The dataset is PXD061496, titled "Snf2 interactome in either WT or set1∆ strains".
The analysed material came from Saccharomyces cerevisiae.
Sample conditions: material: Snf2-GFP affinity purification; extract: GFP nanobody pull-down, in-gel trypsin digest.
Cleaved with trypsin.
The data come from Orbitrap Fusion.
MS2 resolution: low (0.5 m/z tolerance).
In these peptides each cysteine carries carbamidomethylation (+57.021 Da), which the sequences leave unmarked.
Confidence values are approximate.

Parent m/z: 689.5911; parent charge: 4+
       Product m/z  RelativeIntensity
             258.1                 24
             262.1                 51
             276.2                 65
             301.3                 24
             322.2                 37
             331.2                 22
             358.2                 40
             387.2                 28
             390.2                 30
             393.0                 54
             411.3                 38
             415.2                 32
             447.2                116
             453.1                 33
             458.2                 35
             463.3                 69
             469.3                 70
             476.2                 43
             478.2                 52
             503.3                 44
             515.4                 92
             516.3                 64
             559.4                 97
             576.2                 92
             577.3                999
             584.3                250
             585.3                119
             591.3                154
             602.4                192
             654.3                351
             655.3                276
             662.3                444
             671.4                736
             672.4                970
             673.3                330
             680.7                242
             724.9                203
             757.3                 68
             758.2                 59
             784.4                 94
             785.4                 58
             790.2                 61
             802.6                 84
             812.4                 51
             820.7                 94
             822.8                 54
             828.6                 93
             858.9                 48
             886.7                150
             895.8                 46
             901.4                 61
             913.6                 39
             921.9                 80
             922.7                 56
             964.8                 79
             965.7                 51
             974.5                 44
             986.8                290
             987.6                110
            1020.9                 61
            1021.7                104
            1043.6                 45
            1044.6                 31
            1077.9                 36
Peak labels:
322.2: y2 +FR
469.3: y3 +F
584.3: y4 +D
671.4: y5 +S
784.4: y6 +L
458.2: b4
901.4: b8
886.7: b15(2+)
921.9: b16(2+) +A
986.8: b17(2+) +E
724.9: b19(3+) +LS
654.3: y5-17
585.3: y4 iso1
785.4: y6 iso1
Rank 1: SLEQDKLSDKEQQLEAELSDFFR
Match probability: 0.90
Formula: C119H187N31O44
Monoisotopic mass: 2754.3348 Da
Bonds covered: 9 of 22
Observed mass: 2754.335 Da
Residues whose order the peaks leave open: S1-Q4, D5-S8, D9-E15, F22-R23